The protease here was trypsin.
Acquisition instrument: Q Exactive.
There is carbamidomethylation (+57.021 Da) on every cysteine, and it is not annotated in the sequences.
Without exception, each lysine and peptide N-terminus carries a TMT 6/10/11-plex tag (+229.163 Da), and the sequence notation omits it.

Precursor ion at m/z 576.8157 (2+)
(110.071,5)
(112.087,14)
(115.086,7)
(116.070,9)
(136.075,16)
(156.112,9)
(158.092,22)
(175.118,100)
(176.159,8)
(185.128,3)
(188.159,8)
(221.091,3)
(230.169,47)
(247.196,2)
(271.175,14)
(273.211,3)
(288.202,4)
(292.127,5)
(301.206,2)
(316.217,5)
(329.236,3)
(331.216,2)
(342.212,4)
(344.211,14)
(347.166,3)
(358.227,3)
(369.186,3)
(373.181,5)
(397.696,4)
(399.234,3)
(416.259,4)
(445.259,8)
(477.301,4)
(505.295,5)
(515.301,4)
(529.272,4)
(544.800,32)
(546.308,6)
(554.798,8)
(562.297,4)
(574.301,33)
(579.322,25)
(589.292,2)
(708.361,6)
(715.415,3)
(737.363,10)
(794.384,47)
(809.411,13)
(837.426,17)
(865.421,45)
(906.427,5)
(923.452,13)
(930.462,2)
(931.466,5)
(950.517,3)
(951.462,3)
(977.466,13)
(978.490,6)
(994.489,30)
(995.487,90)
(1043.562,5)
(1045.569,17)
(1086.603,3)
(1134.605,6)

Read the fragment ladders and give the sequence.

Precursor record: m/z 576.8157 | charge 2+ | neutral mass 1151.617 Da.

y series, reading in from the C-terminus, initial value water plus a proton (19.018):
y1 175.118: +156.100 = R
y2 288.202: +113.084 = L/I
y? 416.259: +128.057 = maybe Q, or A + G; order not shown
y? 579.322: +163.063 = Y
y? 708.361: +129.039 = E
y? 809.411: +101.050 = T
MH+ exceeds the last y ion by 343.21, corresponding to N with the terminal +229.16

b ions, from the N-terminus, starting at a proton (1.007):
b1 344.211: +343.204 = N with the terminal +229.16
b2 445.259: +101.048 = T
b3 574.301: +129.042 = E
b4 737.363: +163.062 = Y
b5 794.384: +57.021 = G
b6 865.421: +71.037 = A
From the last b ion to the whole peptide (MH+, less water): 269.19 = maybe L/I + R; order not shown

The matched peptide is NTEYGALR, calculated mass 1151.614 Da. Telling L from I takes more than these masses.

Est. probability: 99%
Explained peaks:
- 175.118: y1 +R
- 288.202: y2 +L
- 416.259: y4 +GA
- 579.322: y5 +Y
- 708.361: y6 +E
- 809.411: y7 +T
- 344.211: b1 +N
- 445.259: b2 +T
- 574.301: b3 +E
- 737.363: b4 +Y
- 794.384: b5 +G
- 865.421: b6 +A
- 158.092: y1-NH3
- 271.175: y2-NH3
- 342.212: y3-NH3
- 399.234: y4-NH3
- 562.297: y5-NH3
- 316.217: a1
- 546.308: a3
- 837.426: a6
- 185.128: int. AL
- 221.091: int. YG
- 292.127: int. YGA
- 112.087: Imm-R-NH3
- 136.075: Imm-Y
- 230.169: whole tag